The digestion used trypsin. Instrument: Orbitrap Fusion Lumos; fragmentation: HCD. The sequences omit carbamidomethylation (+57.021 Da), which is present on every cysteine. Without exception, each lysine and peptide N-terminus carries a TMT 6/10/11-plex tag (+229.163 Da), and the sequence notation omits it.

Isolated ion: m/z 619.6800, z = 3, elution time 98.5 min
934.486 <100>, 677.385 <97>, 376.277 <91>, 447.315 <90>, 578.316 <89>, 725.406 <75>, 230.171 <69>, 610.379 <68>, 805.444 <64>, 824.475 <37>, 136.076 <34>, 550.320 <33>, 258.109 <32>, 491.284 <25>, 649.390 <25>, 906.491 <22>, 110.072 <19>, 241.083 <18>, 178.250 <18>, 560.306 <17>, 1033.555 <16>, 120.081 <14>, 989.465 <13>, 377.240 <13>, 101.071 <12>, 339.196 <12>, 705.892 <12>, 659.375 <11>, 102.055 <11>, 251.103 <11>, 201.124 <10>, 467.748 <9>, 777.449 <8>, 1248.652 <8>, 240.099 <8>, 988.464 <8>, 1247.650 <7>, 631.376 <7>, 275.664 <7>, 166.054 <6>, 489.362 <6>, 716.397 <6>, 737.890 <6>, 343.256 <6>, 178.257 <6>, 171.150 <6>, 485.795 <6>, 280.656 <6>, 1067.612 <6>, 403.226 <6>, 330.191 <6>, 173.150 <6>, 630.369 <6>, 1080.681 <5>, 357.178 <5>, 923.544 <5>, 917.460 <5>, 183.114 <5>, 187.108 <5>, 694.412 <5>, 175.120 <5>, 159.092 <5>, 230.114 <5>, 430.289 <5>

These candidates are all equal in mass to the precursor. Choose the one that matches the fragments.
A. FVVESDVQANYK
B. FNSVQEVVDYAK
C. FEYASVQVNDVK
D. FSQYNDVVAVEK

Candidate B. Count the b and y ions that match: 3 for A, 14 for B, 2 for C and 2 for D.

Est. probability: 99%
What each peak is: imm. Q 101.071; imm. E 102.055; imm. F 120.081; imm. Y 136.076; int(SV) 187.108; int(QE-CO) 230.114; tag ion 230.171; int(QE-H2O) 240.099; int(QE) 258.109; int(VQE) 357.178; y1 376.277; b1 377.240; y2-NH3 430.289; y2 447.315; b2 491.284; a3 550.320; b3-H2O 560.306; b3 578.316; y3 610.379; a4 649.390; b4-H2O 659.375; b4 677.385; y4 725.406; a5 777.449; b5 805.444; y5 824.475; a6 906.491; b6-NH3 917.460; y6 923.544; b6 934.486; b7 1033.555; b9 1247.650; b9 M+1 1248.652